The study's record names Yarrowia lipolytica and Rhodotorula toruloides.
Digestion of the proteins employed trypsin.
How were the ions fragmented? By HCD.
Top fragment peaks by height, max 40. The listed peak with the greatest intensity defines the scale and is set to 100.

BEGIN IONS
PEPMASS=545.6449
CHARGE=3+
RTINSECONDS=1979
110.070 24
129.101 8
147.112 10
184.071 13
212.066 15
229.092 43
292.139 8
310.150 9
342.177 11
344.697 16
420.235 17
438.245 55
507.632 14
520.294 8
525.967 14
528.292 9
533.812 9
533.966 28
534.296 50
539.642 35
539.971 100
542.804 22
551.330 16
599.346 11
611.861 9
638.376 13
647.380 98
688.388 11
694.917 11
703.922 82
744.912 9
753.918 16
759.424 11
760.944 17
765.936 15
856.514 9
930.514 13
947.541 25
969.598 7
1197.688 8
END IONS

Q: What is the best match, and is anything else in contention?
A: NNIARPPIAHLPGHK (confidence 0.99)

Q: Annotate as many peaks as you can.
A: 147.112 (y1), 438.245 (y4), 551.330 (y5), 688.388 (y6), 344.697 (y6++), 759.424 (y7), 533.812 (y10++), 611.861 (y11++), 647.380 (y12++), 703.922 (y13++), 760.944 (y14++), 507.632 (y14+++), 229.092 (b2), 342.177 (b3), 947.541 (b9), 542.804 (b10++), 1197.688 (b11), 599.346 (b11++), 744.912 (b14++), 129.101 (y1-H2O), 420.235 (y4-H2O), 212.066 (b2-NH3), 930.514 (b9-NH3), 539.642 (prec-H2O+++), 539.971 (prec-NH3+++), 292.139 (internal PGH), 110.070 (imm H)